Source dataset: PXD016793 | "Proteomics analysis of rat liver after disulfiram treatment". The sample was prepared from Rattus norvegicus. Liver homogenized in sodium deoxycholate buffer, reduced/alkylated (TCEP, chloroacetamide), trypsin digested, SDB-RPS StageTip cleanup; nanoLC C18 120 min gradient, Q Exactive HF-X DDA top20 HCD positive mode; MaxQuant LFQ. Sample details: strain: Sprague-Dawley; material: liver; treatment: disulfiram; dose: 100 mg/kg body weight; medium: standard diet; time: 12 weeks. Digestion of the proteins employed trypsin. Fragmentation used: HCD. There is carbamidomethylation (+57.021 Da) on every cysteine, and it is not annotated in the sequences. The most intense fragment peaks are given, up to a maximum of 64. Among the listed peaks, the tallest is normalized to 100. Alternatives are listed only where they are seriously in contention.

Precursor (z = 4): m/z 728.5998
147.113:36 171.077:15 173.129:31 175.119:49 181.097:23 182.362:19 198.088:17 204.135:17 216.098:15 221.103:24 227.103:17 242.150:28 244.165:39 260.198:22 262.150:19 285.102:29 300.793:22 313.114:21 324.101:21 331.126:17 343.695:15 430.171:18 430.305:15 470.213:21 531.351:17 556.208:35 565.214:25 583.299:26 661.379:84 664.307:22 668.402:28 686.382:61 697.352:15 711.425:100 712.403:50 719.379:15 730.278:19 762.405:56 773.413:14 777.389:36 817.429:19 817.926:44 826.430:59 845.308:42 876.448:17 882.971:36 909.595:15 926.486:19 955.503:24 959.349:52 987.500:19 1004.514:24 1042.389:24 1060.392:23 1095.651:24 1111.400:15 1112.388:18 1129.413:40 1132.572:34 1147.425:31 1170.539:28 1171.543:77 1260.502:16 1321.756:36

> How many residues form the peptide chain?
26 residues in total.

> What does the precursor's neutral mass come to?
It comes to 2910.370 Da, via (m/z − 1.00728) × 4.

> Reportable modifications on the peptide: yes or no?
Modifications to report: none.

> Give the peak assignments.
147.113 [y1 +K] | 260.198 [y2 +L] | 430.305 [y4 +GL] | 531.351 [y5 +T] | 668.402 [y6 +H] | 909.595 [y8 +KI] | 1095.651 [y10 +GE] | 1321.756 [y12 +PE] | 661.379 [y12 2+] | 762.405 [y14 2+ +SD] | 826.430 [y15 2+ +Q] | 882.971 [y16 2+ +L] | 926.486 [y17 2+ +S] | 430.171 [b3 +YEH] | 730.278 [b6 +AND] | 845.308 [b7 +D] | 959.349 [b8 +N] | 1060.392 [b9 +T] | 1147.425 [b10 +S] | 1260.502 [b11 +L] | 817.429 [y15-H2O 2+] | 817.926 [y15-NH3 2+] | 1042.389 [b9-H2O] | 1129.413 [b10-H2O] | 565.214 [b10-H2O 2+] | 198.088 [internal NT-H2O] | 216.098 [internal NT] | 227.103 [internal PE] | 242.150 [internal LQ] | 313.114 [internal DNT-H2O] | 331.126 [internal DNT]

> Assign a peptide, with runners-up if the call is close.
YEHANDDNTSLQSDPEGEKIHTGLLK (0.99)

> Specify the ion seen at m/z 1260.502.
m/z 1260.502 = b11; the first 11 residues (YEHANDDNTSL), charge 1+.

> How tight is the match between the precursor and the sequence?
From the calculated m/z, 728.5981, an error of +2.4 ppm follows.

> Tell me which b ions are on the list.
b3, b6, b7, b8, b9, b10 and b11.